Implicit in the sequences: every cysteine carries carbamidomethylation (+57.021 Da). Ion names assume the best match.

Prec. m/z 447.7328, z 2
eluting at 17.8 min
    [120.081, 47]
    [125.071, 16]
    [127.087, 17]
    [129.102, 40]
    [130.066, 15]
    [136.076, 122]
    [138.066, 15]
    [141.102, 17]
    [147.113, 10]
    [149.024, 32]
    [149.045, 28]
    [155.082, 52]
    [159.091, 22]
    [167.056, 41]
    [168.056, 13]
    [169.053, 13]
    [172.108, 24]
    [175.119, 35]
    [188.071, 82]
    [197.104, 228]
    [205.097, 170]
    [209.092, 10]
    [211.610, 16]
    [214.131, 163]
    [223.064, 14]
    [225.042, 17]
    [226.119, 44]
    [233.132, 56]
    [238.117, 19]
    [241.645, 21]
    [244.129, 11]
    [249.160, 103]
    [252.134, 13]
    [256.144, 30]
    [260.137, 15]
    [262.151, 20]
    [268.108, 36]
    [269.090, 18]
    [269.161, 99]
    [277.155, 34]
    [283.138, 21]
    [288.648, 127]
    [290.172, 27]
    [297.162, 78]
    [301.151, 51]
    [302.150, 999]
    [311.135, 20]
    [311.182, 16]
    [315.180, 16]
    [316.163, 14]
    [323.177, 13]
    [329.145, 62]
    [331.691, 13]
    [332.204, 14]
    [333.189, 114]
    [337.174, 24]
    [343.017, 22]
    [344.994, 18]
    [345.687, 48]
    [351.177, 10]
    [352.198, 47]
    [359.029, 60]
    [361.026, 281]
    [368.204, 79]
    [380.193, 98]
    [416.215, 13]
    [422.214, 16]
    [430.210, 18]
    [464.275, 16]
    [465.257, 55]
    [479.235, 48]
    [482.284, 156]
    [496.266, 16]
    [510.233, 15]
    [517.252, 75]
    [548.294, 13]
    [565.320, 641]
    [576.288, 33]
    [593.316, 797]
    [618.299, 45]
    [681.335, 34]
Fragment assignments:
205.097: y1
302.150: y2
430.210: y3
681.335: y6
214.131: b2
311.182: b3
368.204: b4
465.257: b5
233.132: b5 2+
593.316: b6
297.162: b6 2+
345.687: b7 2+
510.233: y4-NH3
197.104: b2-NH3
351.177: b4-NH3
576.288: b6-NH3
288.648: b6-NH3 2+
337.174: b7-NH3 2+
565.320: a6
127.087: int(PG-CO)
155.082: int(PG)
226.119: int(PQ)
252.134: int(PGP)
283.138: int(GPQ)
380.193: int(PGPQ)
159.091: Imm-W
Sequences that fit: {"GRPGPQPW": "near certain"}
PTMs: none
Calculated monoisotopic mass: 893.4508 Da
Precursor mass error: +0.3 ppm
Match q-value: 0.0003
Protein match: Coagulation factor XII (F12, P00748)
Cleavage: one end was not made by the enzyme
Order not shown by the fragments: G1-R2

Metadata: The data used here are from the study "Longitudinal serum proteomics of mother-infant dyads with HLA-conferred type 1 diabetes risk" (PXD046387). In terms of species, the sample is from Homo sapiens. Sample conditions: material: serum; clinical group: HLA-conferred type 1 diabetes risk; time: time of delivery. Protein cleavage by trypsin. Spectra were acquired by HCD fragmentation; the instrument was Q Exactive HF.